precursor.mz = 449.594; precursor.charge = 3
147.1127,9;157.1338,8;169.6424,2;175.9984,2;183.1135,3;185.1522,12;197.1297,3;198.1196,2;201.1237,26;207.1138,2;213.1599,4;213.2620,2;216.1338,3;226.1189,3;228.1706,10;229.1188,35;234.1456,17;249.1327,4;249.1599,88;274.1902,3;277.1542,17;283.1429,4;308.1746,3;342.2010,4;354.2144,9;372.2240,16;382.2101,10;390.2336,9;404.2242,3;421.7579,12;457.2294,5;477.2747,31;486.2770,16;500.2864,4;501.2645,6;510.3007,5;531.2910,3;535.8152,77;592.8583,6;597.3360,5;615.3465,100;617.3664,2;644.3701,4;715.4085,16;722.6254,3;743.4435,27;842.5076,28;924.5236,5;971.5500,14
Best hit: YIVEVKPQGVSK [0.99]
Elemental formula: C62H103N15O18; Calculated mass: 1345.7606 Da; Share of listed intensity explained: 88%; Backbone bonds with an ion: 8 of 11; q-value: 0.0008; Protein: Probable alpha,alpha-trehalose-phosphate synthase [UDP-forming] 7 (TPS7, Q9LMI0); Organism: Arabidopsis thaliana; Observed mass: 1345.760 Da; Termini: one end was not made by the enzyme
Fragment matches: 147.1127: y1, 201.1237: int. VE-CO, 213.1599: int. IV, 216.1338: y2-H2O, 226.1189: int. PQ, 228.1706: int. VK, 229.1188: int. VE, 234.1456: y2, 249.1599: a2, 277.1542: b2, 308.1746: y6++, 342.2010: int. IVE, 354.2144: int. KPQ, 372.2240: y7++, 382.2101: int. PQGV, 390.2336: y4, 421.7579: y8++, 477.2747: y9-H2O++, 486.2770: y9++, 500.2864: y5-H2O, 501.2645: y5-NH3, 535.8152: y10++, 597.3360: y6-H2O, 615.3465: y6, 715.4085: b6-NH3, 743.4435: y7, 842.5076: y8, 971.5500: y9

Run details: Taxon: Arabidopsis thaliana. Proteins were cut into peptides with trypsin.